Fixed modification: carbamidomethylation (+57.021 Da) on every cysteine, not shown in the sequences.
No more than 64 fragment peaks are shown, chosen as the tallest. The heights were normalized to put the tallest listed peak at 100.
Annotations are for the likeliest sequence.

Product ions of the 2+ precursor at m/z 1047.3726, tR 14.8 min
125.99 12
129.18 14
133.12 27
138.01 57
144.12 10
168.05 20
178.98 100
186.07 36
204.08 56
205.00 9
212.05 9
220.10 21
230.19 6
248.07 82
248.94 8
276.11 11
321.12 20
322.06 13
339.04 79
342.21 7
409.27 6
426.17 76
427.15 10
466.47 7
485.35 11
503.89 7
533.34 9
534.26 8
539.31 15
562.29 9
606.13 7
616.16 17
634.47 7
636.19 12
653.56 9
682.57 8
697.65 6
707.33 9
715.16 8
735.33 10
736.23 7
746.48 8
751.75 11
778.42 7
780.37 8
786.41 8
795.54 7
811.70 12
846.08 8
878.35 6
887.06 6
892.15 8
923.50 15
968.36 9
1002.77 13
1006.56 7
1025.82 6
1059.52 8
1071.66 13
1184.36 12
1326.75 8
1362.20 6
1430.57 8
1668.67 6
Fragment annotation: 178.98 y1+, 339.04 y2+, 426.17 y3+, 539.31 y4+, 230.19 b2+, 634.47 b5+, 923.50 b7+, 1184.36 b9+, 778.42 b13++, 1668.67 b14+, 878.35 b15++, 321.12 y2-H2O+, 707.33 y6-H2O+, 892.15 y8-H2O+, 212.05 b2-H2O+, 616.16 b5-H2O+, 746.48 b6-NH3+, 1006.56 b8-H2O+, 606.13 a5+, 735.33 a6+, 427.15 y3+ iso1
Candidate sequences:
#1 TKDCEECTCGQDAISCC, 98%
Modifications: only the fixed ones
Calculated monoisotopic mass: 2092.7264 Da
Mass error: +2.0 ppm
Explained intensity: 41%
Measured neutral mass: 2092.731 Da
Order not fixed by the main ion series: T1-K2, D3-E5, E6-C7, T8-C9, G10-A13

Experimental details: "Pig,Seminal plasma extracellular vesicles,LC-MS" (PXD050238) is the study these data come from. This sample is of Sus scrofa domesticus origin. Sample conditions: strain: Yorkshire; material: seminal plasma extracellular vesicles; extract: ultracentrifugation-isolated vesicles, urea lysis, FASP trypsin digest. Proteins were cut into peptides with trypsin. Precursors were fragmented using HCD; instrument: Orbitrap Fusion. Fragments were measured at unit resolution, so match them within 0.5 m/z.